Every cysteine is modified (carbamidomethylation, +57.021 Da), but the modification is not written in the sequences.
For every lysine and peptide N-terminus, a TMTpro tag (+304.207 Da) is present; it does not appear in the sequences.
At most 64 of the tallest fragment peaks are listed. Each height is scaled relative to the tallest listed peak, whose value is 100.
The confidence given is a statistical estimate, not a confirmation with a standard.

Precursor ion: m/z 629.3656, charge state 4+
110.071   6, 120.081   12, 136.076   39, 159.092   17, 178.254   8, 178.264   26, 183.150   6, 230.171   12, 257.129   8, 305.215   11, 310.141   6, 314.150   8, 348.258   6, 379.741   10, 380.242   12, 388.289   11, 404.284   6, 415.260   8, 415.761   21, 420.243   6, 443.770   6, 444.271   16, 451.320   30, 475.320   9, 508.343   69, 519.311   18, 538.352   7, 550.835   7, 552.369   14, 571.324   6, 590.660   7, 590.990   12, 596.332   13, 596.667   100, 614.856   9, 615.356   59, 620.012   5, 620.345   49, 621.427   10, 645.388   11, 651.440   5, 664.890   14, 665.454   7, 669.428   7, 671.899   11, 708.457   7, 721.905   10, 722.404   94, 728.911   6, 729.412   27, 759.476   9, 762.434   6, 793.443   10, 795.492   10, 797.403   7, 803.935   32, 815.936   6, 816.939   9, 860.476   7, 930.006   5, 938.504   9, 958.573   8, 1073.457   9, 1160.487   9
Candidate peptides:
- DVYDKVDYLSSLGK	very strong, 99%
PTMs: only the fixed ones
Calculated mass: 2513.4199 Da
Precursor mass error: +5.3 ppm
Explained intensity: 42%
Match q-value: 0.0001
Protein match: Flotillin-2 (Flot2, Q60634)
Organism: Mus musculus
Precursor neutral mass: 2513.433 Da
What each peak is: 136.076 (imm(Y)), 305.215 (cleaved tag), 420.243 (b1), 451.320 (y1), 508.343 (y2), 519.311 (b2), 615.356 (b5 2+), 621.427 (y3), 664.890 (b6 2+), 708.457 (y4), 722.404 (b7 2+), 762.434 (int DKVD), 795.492 (y5), 797.403 (b4), 803.935 (b8 2+), 860.476 (b9 2+), 938.504 (b11-H2O 2+)

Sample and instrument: Sample origin: Mus musculus. Conditions of this sample: material: heart. Digestion was done with trypsin. Instrument = Orbitrap Fusion Lumos; fragmentation = HCD.